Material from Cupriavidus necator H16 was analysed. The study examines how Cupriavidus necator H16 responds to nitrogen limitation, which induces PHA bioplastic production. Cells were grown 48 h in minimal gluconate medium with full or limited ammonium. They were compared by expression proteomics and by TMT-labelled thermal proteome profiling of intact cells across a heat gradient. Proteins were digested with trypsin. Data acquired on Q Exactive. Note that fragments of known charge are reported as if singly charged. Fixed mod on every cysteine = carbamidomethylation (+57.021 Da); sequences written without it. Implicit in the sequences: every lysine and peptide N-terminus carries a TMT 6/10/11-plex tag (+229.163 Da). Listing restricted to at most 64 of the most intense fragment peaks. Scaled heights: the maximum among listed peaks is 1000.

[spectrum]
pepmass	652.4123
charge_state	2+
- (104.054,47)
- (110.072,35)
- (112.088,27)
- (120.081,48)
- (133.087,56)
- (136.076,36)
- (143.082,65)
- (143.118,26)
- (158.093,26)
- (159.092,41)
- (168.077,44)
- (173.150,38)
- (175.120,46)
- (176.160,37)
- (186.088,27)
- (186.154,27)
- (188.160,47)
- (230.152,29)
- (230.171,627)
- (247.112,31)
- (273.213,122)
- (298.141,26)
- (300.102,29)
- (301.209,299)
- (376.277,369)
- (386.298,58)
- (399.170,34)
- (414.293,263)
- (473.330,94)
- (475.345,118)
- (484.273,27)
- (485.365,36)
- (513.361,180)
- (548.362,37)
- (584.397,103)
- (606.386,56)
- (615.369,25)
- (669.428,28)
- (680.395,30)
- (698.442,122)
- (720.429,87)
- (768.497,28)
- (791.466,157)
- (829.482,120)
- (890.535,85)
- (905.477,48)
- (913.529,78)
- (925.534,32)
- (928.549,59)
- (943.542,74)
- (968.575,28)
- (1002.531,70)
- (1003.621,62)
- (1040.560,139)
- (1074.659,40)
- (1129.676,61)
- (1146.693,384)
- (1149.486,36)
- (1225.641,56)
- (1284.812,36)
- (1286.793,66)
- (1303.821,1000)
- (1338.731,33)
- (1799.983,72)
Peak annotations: 104.054 = immonium M, 230.171 = whole tag, 273.213 = a_1, 301.209 = b_1, 376.277 = y_1, 386.298 = a_2, 414.293 = b_2, 475.345 = y_2, 485.365 = a_3, 513.361 = b_3, 584.397 = b_4, 606.386 = y_3, 698.442 = b_5, 720.429 = y_4, 791.466 = y_5, 829.482 = b_6, 890.535 = y_6, 928.549 = b_7, 1003.621 = y_7, 1303.821 = prec
First choice: ALVANMVK
Chance of being right: 0.99
Alternatives: none in contention
Calculated monoisotopic mass: 1302.8099 Da
Error: +0.1 ppm
Intensity explained: 63%
Backbone bonds with an ion: 7 of 7
Protein: Large ribosomal subunit protein uL6 (rplF, Q0K634)
Residues: 70-77
Organism: Cupriavidus necator
Observed mass: 1302.810 Da
Residues the ladder does not order: none